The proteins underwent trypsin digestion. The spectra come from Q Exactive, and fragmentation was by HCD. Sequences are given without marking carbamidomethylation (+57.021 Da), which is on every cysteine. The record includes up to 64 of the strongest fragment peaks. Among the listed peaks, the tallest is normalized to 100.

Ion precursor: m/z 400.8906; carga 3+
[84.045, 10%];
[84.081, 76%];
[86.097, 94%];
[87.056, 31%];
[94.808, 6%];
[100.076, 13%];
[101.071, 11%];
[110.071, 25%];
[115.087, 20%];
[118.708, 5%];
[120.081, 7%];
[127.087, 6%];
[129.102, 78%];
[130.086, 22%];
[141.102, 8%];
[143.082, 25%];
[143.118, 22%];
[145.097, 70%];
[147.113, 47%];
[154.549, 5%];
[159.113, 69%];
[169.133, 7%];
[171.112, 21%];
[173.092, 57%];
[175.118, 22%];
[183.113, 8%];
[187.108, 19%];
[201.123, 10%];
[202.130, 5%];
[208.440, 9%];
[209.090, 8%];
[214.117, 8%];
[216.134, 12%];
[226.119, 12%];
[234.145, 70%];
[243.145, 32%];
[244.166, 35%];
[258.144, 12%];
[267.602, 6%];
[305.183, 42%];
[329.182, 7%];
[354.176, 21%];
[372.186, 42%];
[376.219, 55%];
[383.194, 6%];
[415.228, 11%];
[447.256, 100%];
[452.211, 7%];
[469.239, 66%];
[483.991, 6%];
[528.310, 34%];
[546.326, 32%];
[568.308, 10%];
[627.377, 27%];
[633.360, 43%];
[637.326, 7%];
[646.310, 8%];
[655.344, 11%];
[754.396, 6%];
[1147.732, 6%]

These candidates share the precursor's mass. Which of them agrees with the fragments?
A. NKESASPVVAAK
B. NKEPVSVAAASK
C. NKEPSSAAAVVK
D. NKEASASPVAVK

B = NKEPVSVAAASK. The number of matched b and y ions is 5 for A, 12 for B, 5 for C and 4 for D.

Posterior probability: 99%
Peak labels: 447.26 y5 | 129.10 y1-H2O | 84.08 imm. K-NH3 | 234.15 y2 | 159.11 int(VS-CO) | 469.24 b4 | 376.22 y4 | 147.11 y1 | 633.36 y7 | 372.19 b3 | 305.18 y3 | 528.31 y6-H2O | 546.33 y6 | 243.15 b2 | 87.06 a1 | 143.08 int(AA) | 130.09 y1-NH3 | 143.12 int(VA-CO) | 354.18 b3-H2O | 171.11 int(VA) | 115.09 int(AA-CO) | 187.11 int(VS) | 258.14 int(KE) | 216.13 y2-H2O | 226.12 b2-NH3 | 655.34 b6 | 84.05 imm. E-H2O | 568.31 b5 | 214.12 int(AAA) | 329.18 int(SVAA) | 452.21 b4-NH3 | 637.33 b6-H2O